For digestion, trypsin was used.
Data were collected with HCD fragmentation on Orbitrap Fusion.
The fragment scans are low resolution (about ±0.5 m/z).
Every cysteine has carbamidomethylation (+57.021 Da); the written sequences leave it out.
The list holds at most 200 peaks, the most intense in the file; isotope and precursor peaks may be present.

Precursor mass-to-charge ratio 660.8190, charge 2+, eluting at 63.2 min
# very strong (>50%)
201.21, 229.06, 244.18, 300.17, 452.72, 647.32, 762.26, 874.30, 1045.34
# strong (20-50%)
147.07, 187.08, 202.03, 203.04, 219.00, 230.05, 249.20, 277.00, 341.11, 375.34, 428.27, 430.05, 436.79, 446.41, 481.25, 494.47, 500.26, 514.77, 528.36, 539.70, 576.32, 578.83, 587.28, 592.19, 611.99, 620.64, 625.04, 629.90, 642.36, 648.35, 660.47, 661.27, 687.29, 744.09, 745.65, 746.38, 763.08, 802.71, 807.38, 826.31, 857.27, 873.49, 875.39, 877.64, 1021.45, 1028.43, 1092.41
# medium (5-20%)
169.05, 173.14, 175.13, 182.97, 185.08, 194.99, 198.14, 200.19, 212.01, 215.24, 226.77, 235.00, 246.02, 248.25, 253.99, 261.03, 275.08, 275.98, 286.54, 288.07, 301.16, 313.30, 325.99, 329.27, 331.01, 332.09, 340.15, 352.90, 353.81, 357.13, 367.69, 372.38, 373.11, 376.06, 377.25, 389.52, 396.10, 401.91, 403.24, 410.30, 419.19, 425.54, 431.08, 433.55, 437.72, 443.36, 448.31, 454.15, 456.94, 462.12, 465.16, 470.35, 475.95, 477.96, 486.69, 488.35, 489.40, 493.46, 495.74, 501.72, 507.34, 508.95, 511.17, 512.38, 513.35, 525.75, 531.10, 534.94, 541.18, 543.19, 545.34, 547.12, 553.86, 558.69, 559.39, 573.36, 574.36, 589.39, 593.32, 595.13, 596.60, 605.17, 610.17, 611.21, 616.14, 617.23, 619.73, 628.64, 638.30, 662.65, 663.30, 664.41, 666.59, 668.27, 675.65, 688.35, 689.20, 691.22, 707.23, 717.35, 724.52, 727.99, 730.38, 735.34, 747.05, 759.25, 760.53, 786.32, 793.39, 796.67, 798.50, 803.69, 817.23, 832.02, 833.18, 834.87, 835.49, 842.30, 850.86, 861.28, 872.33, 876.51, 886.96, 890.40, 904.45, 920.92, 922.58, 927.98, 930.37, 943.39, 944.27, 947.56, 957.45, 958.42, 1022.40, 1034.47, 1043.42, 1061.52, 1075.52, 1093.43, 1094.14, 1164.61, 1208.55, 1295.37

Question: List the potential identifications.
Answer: DIAMQVASM[Oxidation]NPK - very strong

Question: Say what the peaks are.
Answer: 201.21 a2, 229.06 b2, 300.17 b3, 244.18 y2, 762.26 y7, 592.19 y5, 1092.41 y10, 1021.45 y9, 147.07 y1, 663.30 y6, 890.40 y8, 541.18 b5-H2O, 1022.40 y9 isotope, 593.32 y5 isotope, 1093.43 y10 isotope

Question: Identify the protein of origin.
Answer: Elongation factor Ts (tsf, D6GRY0), residues 184 to 195.

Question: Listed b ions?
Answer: b2 and b3.

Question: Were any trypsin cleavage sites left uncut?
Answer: No missed sites.